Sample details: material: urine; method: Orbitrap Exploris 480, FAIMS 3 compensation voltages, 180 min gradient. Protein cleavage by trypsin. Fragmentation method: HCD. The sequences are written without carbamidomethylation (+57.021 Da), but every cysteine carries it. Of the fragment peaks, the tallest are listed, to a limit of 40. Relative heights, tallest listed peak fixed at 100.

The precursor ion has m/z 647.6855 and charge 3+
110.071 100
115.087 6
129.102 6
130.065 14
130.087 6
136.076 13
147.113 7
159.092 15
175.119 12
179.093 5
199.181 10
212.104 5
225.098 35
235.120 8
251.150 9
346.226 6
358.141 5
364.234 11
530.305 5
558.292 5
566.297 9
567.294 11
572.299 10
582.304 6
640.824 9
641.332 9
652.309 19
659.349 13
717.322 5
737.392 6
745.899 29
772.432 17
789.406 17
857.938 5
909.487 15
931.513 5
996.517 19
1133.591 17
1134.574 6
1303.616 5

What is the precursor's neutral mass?
The value is 1940.035 Da, the product of (m/z − 1.00728) and 3.

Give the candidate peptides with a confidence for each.
LLHSPLFHSHLENLQR (99%)

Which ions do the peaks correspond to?
110.071 imm. H
225.098 int. HS
745.899 y12++
996.517 y8
789.406 y13++
1133.591 y9
772.432 y6
909.487 y7
659.349 y5
175.119 y1
567.294 y9++
364.234 b3
199.181 a2
572.299 y14+++
641.332 y5-H2O
640.824 y10++
251.150 int. LH
737.392 y12-NH3++
346.226 b3-H2O
582.304 int. PLFHS
558.292 y9-H2O++
857.938 y14++
530.305 y4